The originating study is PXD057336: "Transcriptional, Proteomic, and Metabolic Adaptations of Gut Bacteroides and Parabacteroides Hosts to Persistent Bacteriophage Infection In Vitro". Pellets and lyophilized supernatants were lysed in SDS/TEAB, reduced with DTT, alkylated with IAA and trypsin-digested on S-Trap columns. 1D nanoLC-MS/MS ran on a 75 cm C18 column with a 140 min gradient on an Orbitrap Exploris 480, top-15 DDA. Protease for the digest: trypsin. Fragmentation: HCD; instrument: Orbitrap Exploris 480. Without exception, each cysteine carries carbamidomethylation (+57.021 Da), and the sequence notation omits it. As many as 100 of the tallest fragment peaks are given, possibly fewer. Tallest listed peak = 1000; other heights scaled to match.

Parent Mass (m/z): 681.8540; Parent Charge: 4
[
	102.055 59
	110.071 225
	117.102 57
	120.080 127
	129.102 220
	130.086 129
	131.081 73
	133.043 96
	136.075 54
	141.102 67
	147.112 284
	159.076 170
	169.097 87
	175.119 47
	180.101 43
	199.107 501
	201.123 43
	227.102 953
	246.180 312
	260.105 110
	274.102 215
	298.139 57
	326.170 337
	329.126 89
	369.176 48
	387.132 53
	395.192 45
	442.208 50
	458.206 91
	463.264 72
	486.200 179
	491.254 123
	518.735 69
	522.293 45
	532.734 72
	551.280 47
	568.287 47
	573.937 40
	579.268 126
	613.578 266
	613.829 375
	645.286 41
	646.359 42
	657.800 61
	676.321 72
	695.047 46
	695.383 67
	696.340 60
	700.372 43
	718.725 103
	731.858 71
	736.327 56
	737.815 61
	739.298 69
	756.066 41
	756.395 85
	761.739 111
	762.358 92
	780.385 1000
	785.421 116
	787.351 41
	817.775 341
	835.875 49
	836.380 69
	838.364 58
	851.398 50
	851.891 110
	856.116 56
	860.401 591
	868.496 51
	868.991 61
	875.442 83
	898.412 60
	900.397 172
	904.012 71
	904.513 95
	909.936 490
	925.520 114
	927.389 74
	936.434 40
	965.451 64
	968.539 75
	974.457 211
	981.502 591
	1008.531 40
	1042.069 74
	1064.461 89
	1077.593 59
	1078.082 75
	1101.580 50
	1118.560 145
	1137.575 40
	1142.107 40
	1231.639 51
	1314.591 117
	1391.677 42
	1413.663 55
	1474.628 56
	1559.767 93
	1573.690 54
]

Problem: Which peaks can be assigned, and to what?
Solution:
175.119 y1 +R
700.372 y6
925.520 y8 +PK
463.264 y8²⁺
868.496 y15²⁺
904.012 y16²⁺ +A
968.539 y17²⁺ +E
1042.069 y18²⁺ +F
695.047 y18³⁺
1077.593 y19²⁺ +A
718.725 y19³⁺
1142.107 y20²⁺ +E
761.739 y20³⁺
785.421 y21³⁺ +A
817.775 y22³⁺ +P
613.578 y22⁴⁺
856.116 y23³⁺ +D
159.076 b2 +TG
274.102 b3 +D
131.081 a2
102.055 immonium E
120.080 immonium F
613.829 y22⁴⁺+i
695.383 y18³⁺+i
868.991 y15²⁺+i
904.513 y16²⁺+i

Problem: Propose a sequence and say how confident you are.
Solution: TGDPAEAFEAAQKLQELPKNSNPIR
Certainty: high
Alternatives: none in contention